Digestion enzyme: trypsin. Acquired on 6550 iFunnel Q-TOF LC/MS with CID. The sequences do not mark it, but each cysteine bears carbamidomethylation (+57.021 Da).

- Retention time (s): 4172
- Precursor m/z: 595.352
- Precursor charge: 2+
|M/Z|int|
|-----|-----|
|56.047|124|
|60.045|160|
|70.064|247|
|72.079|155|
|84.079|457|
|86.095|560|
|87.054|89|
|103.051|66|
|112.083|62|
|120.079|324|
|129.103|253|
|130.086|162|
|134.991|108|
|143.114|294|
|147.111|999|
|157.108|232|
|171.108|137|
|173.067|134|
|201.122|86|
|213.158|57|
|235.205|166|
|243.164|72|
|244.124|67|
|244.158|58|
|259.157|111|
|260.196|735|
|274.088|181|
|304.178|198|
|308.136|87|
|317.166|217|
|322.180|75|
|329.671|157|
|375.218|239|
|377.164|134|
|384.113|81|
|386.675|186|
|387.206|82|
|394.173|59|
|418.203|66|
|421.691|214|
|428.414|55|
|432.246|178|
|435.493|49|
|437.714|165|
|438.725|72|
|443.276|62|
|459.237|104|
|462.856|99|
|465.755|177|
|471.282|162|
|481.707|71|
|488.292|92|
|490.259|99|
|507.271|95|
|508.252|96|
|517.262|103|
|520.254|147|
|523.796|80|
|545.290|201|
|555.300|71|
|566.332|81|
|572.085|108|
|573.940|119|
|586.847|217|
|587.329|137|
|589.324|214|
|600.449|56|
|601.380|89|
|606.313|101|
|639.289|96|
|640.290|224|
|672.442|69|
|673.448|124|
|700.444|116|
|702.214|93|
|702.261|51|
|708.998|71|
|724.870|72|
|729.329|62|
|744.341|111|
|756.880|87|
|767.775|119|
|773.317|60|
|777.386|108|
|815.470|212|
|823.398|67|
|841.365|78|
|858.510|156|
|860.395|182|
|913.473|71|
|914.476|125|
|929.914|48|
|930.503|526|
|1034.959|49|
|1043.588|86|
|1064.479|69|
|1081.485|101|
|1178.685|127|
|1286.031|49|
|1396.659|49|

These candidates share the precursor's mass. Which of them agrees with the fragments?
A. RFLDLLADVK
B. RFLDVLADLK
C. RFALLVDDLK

The peptide is RFALLVDDLK (C). How many b and y ions does each candidate match? 4 for A, 8 for B and 13 for C.

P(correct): 0.99
Ion assignments:
147.111,y1
260.196,y2
86.095,immonium L/I
930.503,b8
84.079,immonium K-NH3
120.079,immonium F
129.103,y1-H2O
375.218,b3
586.847,p-NH3++
589.324,y5
815.470,b7
304.178,b2
465.755,b8++
130.086,y1-NH3
72.079,immonium V
700.444,b6
490.259,y4
488.292,b4
601.380,b5
1043.588,b9
913.473,b8-NH3